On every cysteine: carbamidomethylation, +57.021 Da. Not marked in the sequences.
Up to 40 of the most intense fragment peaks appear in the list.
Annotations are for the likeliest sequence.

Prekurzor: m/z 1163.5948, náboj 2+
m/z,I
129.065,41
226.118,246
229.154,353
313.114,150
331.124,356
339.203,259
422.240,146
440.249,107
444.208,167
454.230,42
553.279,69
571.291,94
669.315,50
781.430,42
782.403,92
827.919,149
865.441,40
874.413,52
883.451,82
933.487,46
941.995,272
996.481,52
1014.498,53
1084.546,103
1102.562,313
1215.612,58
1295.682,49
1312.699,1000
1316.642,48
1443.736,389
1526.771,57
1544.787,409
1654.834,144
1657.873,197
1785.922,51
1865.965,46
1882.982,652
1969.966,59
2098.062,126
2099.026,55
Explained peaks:
229.154  y2+ +PL
1102.562  y10+
1312.699  y12+ +PL
1443.736  y13+ +M
1544.787  y14+ +T
1657.873  y15+ +L
1785.922  y16+ +Q
1882.982  y17+ +P
941.995  y17++
331.124  b3+ +DSQ
444.208  b4+ +L
669.315  b6+ +PQ
782.403  b7+ +L
883.451  b8+ +T
1014.498  b9+ +M
1969.966  b18+
339.203  y3-H2O+
1084.546  y10-H2O+
1295.682  y12-NH3+
1526.771  y14-H2O+
1865.965  y17-NH3+
933.487  y17-NH3++
313.114  b3-H2O+
865.441  b8-H2O+
996.481  b9-H2O+
226.118  internal-PQ
440.249  internal-PQLT
571.291  internal-PQLTM
Call: DSQLPQLTMPLPRYGSGQQPL [very strong, 99%]
Precursor error: -1.6 ppm
Backbone bonds with an ion: 10 of 20
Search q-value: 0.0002
Organism: Homo sapiens
Residues whose order the peaks leave open: D1-Q3, P10-L11, P12-Q18, P20-L21

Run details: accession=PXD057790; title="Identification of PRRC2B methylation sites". Sample origin: Homo sapiens. Digestion protease: chymotrypsin. Fragmentation was carried out by HCD, with Q Exactive as the instrument.